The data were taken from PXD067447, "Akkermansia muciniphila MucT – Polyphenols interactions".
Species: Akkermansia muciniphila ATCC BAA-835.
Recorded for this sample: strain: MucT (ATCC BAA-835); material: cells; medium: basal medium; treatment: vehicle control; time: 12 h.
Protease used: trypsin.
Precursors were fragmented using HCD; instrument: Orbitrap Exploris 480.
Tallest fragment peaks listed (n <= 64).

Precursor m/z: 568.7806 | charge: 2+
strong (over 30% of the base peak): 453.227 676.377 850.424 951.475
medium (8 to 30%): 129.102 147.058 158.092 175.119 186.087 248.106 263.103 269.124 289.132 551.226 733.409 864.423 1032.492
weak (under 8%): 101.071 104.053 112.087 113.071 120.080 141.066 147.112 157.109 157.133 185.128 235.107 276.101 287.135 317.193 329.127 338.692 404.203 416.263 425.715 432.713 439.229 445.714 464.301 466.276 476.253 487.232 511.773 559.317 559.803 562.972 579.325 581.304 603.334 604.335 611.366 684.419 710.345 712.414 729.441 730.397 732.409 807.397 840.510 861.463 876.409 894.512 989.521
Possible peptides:
* NATC(+71.04)PYVAAR, probability 90%
Modifications: propionamide on C4
Error: +2.0 ppm
Share of listed intensity explained: 48%
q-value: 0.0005
Observed mass: 1135.547 Da
Annotated peaks: 112.087 [immonium R-NH3], 157.109 [y1-H2O], 158.092 [a2], 175.119 [y1], 186.087 [b2], 248.106 [internal-TC(+71.04)-CO], 269.124 [b3-H2O], 276.101 [internal-TC(+71.04)], 287.135 [b3], 317.193 [y3], 338.692 [y6^2], 416.263 [y4], 425.715 [y7^2], 579.325 [y5], 676.377 [y6], 850.424 [y7], 951.475 [y8]